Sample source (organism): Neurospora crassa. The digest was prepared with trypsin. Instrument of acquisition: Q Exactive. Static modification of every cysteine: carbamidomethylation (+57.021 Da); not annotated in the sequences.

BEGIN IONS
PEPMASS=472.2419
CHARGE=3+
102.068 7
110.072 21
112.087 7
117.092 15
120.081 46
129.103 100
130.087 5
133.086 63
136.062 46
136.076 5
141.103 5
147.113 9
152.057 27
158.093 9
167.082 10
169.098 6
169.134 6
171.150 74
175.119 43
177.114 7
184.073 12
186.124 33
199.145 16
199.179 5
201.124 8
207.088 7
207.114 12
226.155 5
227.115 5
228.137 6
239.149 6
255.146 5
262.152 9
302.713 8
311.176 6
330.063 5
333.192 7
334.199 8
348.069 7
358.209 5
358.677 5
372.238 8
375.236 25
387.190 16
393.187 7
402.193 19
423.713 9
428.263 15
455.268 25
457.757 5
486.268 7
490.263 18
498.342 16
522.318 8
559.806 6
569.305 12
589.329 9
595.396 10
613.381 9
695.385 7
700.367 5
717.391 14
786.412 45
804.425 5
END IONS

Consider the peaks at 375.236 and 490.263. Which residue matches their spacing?
Here the gap is 115.027, a match for aspartate (D) with its residue mass of 115.027.

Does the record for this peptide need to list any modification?
Yes: phosphorylation on S6.

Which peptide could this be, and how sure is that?
1. VVFGKS[Phospho]QVDLSR, 99%

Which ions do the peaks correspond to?
immonium R-NH3: 112.087
immonium F: 120.081
y1-NH3+: 158.093
a2+: 171.150
y1+: 175.119
b2+: 199.145
y2+: 262.152
FGK internal: 333.192
y3-NH3+: 358.209
y3+: 375.236
y8-H3PO4++: 457.757
y9-H3PO4++: 486.268
y4+: 490.263
y10-H3PO4++: 559.806
y5+: 589.329
y6-NH3+: 700.367
y6+: 717.391
y7-H3PO4+: 786.412

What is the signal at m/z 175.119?
That's y1+ at m/z 175.119, in other words the last residue (R), charge 1+.

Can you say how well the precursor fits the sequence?
With a calculated m/z of 472.2412, the error comes to +1.5 ppm.

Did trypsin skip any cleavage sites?
1 found, after K5.